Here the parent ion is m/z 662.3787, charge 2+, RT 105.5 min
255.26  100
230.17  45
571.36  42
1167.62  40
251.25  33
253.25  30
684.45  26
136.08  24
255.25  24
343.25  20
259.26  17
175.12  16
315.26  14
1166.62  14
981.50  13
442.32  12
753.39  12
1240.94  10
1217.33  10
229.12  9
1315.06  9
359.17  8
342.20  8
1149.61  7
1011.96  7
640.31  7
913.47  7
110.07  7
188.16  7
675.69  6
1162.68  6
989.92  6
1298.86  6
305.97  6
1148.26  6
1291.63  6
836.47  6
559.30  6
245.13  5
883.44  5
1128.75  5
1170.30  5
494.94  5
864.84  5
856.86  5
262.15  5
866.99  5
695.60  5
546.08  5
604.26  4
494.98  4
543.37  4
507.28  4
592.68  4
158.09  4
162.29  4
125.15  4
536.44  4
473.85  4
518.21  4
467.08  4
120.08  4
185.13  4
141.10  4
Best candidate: (tmt)-LVEIYTNSR
Posterior probability: 99%
Could also be: none close
Modifications: a TMT 6/10/11-plex tag on the N-terminus
Theoretical neutral mass: 1322.7397 Da
Precursor error: +2.4 ppm
Explained intensity: 36%
Bond coverage: 6 of 8
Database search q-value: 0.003
Order not fixed by the main ion series: Y5-N7
Annotation: y1 at 175.12, y2 at 262.15, y5 at 640.31, y6 at 753.39, y8 at 981.50, b1 at 343.25, b2 at 442.32, b3 at 571.36, b4 at 684.45, y1-NH3 at 158.09, y2-NH3 at 245.13, y3-NH3 at 359.17, a1 at 315.26, a3 at 543.37, internal-VEI at 342.20, imm(Y) at 136.08, cleaved tag at 230.17

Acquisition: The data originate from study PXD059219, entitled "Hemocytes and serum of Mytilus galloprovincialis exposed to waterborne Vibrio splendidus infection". Sample from Mytilus galloprovincialis. Mediterranean mussels were challenged with waterborne Vibrio splendidus for 24 hours and hemolymph proteomes were compared with unchallenged controls. Hemocytes and serum were analysed separately, each as a TMT 10-plex of 5 control and 5 infected pools, fractionated into 8 high-pH fractions. Hemolymph pools centrifuged into hemocytes and serum; urea/thiourea/CHAPS lysis, acetone precipitation, TCEP/IAA, trypsin digestion; TMT-10plex labelling (5 control, 5 infected), high-pH reversed-phase fractionation into 8 fractions; nanoLC-MS/MS on LTQ-Orbitrap Elite. Digestion: trypsin. Mass spectrometer: LTQ Orbitrap Elite.